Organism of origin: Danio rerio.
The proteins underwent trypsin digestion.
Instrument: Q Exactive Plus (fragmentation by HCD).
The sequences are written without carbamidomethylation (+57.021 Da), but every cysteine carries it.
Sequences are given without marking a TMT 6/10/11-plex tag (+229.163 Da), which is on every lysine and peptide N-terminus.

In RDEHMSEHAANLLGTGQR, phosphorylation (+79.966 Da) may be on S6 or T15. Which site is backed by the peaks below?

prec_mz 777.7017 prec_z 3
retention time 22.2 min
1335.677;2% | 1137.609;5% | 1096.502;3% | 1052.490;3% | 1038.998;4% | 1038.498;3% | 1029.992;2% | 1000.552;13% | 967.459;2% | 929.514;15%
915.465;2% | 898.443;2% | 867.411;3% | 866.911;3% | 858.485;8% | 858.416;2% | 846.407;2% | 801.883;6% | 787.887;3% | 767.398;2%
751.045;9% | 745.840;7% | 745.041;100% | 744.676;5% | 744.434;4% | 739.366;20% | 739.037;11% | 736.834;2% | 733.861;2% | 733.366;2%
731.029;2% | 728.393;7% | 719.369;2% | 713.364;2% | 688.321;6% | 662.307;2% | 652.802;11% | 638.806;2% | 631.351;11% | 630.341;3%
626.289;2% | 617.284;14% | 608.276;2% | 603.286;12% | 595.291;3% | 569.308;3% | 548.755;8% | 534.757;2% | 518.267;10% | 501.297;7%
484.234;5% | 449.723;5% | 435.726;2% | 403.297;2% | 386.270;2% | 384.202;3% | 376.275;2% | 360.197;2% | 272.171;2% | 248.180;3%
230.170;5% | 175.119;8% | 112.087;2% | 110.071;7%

The peptide is RDEHMS(ph)EHAANLLGTGQR; the site is S6. y6 at 631.351, y9 at 929.514 and y10 at 1000.552: consistent with S6, not with T15.

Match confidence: near certain
Peak identities:
745.041: parent-H3PO4+++
929.514: y9
617.284: b8-H3PO4++
1000.552: y10
652.802: b9-H3PO4++
631.351: y6
518.267: y5
858.485: y8
175.119: y1
548.755: b7-H3PO4++
110.071: imm(H)
501.297: b2
688.321: b10-H3PO4++
801.883: b12-H3PO4++
230.170: whole tag
449.723: b5++
484.234: b6-H3PO4++
1137.609: y11
744.434: y7
867.411: y16-H3PO4++ iso1
569.308: y11++
866.911: y16-H3PO4++
1096.502: b7-H3PO4
384.202: b4++
630.341: b3
733.861: y14-H3PO4++
898.443: b5
1029.992: b17-H3PO4++
767.398: b4
360.197: y3
386.270: b1
112.087: imm(R-NH3)
1335.677: y13-H3PO4
967.459: b6-H3PO4